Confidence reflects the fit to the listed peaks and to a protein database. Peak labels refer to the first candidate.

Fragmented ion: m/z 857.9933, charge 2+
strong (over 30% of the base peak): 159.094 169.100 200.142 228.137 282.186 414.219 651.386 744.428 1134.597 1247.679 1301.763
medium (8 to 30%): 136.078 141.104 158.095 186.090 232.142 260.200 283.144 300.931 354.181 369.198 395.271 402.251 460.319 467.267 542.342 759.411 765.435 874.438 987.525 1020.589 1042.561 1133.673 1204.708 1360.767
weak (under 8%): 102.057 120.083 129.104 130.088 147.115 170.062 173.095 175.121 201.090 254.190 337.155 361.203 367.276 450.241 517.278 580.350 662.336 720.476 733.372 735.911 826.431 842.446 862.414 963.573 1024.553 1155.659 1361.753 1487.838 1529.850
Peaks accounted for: 102.057: imm E | 120.083: imm F | 129.104: y1-H2O+ | 130.088: y1-NH3+ | 141.104: int. PA-CO | 147.115: y1+ | 159.094: imm W | 169.100: int. PA | 200.142: a2+ | 228.137: b2+ | 260.200: y2+ | 282.186: int. PAL | 414.219: b3+ | 460.319: y4+ | 651.386: y12++ | 720.476: y6+ | 735.911: y13-NH3++ | 744.428: y13++ | 963.573: y8+ | 1020.589: y9+ | 1133.673: y10+ | 1204.708: y11+ | 1301.763: y12+ | 1487.838: y13+
Ranking:
1) NIWPALGNEFITVIK 0.99
Mods: none
Calculated mass: 1713.9454 Da
Neutral mass: 1713.972 Da
Another precursor seems to contribute: NAPAIIFIDEIDAVGR [z=2] - 175.121: y1+ | 186.090: b2+ | 232.142: y2+ | 283.144: b3+ | 354.181: b4+ | 402.251: y4+ | 467.267: b5+ | 517.278: y5+ | 580.350: b6+ | 759.411: y7+ | 874.438: y8+ | 987.525: y9+ | 1134.597: y10+ | 1247.679: y11+ | 1360.767: y12+

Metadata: Experimental condition: material: bacterial cells; medium: meat simulation medium; time: exponential growth phase. Enzyme: trypsin. Precursors were fragmented using HCD; instrument: Q Exactive HF-X.